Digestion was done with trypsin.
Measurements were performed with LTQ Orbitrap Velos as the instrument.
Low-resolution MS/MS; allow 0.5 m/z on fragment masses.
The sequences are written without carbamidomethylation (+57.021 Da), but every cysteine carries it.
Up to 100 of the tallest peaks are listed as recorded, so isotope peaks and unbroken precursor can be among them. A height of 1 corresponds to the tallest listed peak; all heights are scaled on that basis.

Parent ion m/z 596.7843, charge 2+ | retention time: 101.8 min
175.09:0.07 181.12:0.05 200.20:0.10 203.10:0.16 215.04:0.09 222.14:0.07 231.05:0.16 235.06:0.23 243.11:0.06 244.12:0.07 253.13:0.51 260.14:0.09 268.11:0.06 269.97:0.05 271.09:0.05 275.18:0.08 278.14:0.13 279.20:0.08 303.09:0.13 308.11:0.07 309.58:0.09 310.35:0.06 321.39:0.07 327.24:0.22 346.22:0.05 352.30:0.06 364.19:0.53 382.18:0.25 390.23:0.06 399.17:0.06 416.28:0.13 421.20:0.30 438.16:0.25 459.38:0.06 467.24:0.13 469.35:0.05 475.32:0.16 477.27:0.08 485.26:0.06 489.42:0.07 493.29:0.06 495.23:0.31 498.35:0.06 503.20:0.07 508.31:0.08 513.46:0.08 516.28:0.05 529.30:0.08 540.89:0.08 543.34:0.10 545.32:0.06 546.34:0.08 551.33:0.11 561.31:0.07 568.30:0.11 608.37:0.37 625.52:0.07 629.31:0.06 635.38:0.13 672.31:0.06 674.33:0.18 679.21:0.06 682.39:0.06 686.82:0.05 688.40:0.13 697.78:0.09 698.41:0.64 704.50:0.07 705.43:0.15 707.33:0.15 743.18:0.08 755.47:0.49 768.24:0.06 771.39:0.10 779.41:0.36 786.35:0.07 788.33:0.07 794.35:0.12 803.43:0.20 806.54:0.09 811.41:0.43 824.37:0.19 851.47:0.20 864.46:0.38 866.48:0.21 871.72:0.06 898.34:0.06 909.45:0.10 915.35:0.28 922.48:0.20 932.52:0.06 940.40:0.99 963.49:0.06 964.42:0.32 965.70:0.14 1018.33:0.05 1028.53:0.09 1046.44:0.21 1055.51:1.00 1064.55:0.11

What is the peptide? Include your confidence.
HDEILFCMK (very strong)

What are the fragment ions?
235.06 b2-H2O | 253.13 b2 | 260.14 y2-H2O | 278.14 y2 | 364.19 b3-H2O | 382.18 b3 | 421.20 y3-NH3 | 438.16 y3 | 467.24 a4 | 477.27 b4-H2O | 495.23 b4 | 608.37 b5 | 698.41 y5 | 755.47 b6 | 811.41 y6 | 915.35 b7 | 922.48 y7-H2O | 940.40 y7 | 1028.53 b8-H2O | 1046.44 b8 | 1055.51 y8

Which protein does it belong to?
14-3-3 family protein (CGC20_30740, A0A504WYN5), residues 27 to 35; the same sequence is also encoded elsewhere (other genes: 2).

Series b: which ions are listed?
b2, b3, b4, b5, b6, b7 and b8.